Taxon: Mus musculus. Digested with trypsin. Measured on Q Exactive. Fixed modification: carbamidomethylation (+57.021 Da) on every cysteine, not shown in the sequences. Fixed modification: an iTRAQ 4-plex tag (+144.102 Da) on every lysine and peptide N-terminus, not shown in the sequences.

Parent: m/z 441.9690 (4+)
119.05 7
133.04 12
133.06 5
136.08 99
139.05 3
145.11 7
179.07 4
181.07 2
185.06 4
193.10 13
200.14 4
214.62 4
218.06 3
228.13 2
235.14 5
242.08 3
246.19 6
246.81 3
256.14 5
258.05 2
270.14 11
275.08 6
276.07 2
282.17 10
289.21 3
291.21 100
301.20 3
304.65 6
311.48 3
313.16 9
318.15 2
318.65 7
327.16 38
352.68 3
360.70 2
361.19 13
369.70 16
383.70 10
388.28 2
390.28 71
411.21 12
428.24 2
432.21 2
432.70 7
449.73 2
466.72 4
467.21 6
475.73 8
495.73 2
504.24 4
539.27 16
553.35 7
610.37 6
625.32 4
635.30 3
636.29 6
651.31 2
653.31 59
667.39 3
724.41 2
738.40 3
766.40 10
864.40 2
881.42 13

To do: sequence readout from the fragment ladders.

The precursor ion (m/z 441.9690, charge 4+) has a neutral mass of 1763.847 Da.

The y series is read from the C-terminus and starts from water plus a proton (19.018):
y1 291.21: +272.19 = K(+144.10)
y2 390.28: +99.07 = V
y3 553.35: +163.07 = Y
y4 610.37: +57.02 = G
y5 667.39: +57.02 = G
y6 724.41: +57.02 = G
Difference between MH+ and the last y ion: 1040.44 = an unresolved gap

b ladder, read from the N-terminal end, beginning with a proton (1.007):
b1 282.17: +281.16 = H with the terminal +144.10
b2 411.21: +129.04 = E
b3 539.27: +128.06 = Q
b4 653.31: +114.04 = N
b5 766.40: +113.09 = L/I
b6 881.42: +115.02 = D

Joining the ladders at b 881.42 and y 724.41: 160.03 = C(+57.02)

Answer: the peptide is HEQNIDCGGGYVK, with calculated mass 1763.850 Da. The masses do not tell L from I, so that choice is not read from the ladders.

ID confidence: 99%
Fragment annotation:
133.04	immonium C(cam)
136.08	immonium Y
145.11	whole tag
200.14	int(NI-CO)
218.06	int(CG)
228.13	int(NI)
270.14	b3++
275.08	int(CGG)
276.07	int(DC)
282.17	b1
291.21	y1
318.15	b4-H2O++
318.65	b4-NH3++
327.16	b4++
383.70	b5++
390.28	y2
411.21	b2
432.21	b6-H2O++
432.70	b6-NH3++
539.27	b3
553.35	y3
610.37	y4
625.32	a4
635.30	b4-H2O
636.29	b4-NH3
653.31	b4
667.39	y5
724.41	y6
738.40	a5
766.40	b5
864.40	b6-NH3
881.42	b6